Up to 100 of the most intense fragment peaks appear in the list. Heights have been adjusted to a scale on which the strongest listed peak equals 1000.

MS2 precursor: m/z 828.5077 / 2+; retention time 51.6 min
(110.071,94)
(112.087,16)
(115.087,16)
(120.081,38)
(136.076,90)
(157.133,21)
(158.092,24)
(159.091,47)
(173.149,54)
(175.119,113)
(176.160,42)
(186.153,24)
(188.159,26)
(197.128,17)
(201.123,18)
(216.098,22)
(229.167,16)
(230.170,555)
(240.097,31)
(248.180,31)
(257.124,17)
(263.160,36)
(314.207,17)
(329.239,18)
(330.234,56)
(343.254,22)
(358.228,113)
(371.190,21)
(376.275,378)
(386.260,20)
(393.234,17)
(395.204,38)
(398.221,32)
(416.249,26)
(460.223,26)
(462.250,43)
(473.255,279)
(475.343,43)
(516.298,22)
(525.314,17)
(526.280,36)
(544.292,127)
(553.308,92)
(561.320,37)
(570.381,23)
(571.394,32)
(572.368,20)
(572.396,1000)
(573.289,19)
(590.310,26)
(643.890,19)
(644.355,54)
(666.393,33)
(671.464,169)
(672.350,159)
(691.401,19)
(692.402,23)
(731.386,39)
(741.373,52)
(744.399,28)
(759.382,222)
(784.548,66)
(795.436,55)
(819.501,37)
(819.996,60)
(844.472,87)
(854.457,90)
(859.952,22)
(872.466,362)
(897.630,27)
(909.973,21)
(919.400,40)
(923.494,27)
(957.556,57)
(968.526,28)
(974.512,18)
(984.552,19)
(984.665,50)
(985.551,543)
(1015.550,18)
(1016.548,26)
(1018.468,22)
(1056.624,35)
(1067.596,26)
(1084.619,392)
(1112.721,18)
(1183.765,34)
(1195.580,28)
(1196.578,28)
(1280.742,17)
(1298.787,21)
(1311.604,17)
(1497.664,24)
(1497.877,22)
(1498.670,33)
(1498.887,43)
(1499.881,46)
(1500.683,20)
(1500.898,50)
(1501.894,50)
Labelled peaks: y1 376.28; y2 475.34; y3 572.40; y4 671.46; y5 784.55; y6 897.63; y7 984.67; y8 1112.72; y9 1183.77; y10 1298.79; b1 358.23; b2 473.26; b3 544.29; b4 672.35; b5 759.38; b6 872.47; b7 985.55; b8 1084.62; b10 1280.74; b3-H2O 526.28; b5-H2O 741.37; b6-H2O 854.46; b7-NH3 968.53; b8-NH3 1067.60; a1 330.23; a3 516.30; a4 644.36; a5 731.39; a6 844.47; a7 957.56; a8 1056.62; precursor-H2O++ 819.50; precursor-NH3++ 820.00; int(VP) 197.13; int(SL) 201.12; int(QS) 216.10; int(SLL) 314.21; tag ion 230.17
Proposed sequence: (+229.16)-QDAQSLLVPVK(+229.16)
Match confidence: high, 99%
Modified residues: a TMT 6/10/11-plex tag on the N-terminus and a TMT 6/10/11-plex tag on K11
Molecular formula: C69[13C]8H132N16[15N]2O21
Precursor mass error: -0.9 ppm
Intensity explained: 73%
Cleavages seen: 10 of 10
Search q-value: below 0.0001
Protein: Alpha-aminoadipic semialdehyde synthase, mitochondrial (Aass, Q99K67)
Position in protein: 323-333
Organism: Mus musculus
Residues whose order the peaks leave open: none
Likely interfering peptide: (+229.16)-DDGSWEVIEGYR (2+), giving y1 175.12; y3 395.20; b2 460.22; b6 919.40; b7 1018.47; y10 1195.58

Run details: The sample was sourced from Mus musculus. The peptides come from proteins digested with trypsin. Instrument: Orbitrap Exploris 240, HCD.